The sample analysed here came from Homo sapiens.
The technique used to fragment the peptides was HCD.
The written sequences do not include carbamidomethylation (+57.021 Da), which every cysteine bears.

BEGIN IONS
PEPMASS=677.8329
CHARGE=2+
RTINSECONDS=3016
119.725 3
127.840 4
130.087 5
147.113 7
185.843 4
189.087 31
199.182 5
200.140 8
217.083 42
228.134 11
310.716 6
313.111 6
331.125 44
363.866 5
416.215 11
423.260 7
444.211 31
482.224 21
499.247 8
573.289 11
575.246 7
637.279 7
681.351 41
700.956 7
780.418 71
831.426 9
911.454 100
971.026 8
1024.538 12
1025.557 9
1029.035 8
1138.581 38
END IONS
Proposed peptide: SENLMVEEYLK (0.99)
Error: +1.9 ppm; Organism: Homo sapiens; Order not shown by the fragments: S1-E2, Y9-L10
Peaks accounted for: y1 = 147.113, y3 = 423.260, y5 = 681.351, y6 = 780.418, y7 = 911.454, y8 = 1024.538, y9 = 1138.581, b2 = 217.083, b3 = 331.125, b4 = 444.211, b5 = 575.246, y1-17 = 130.087, b3-18 = 313.111, a2 = 189.087, a4 = 416.215, internal NL-28 = 200.140, internal NL = 228.134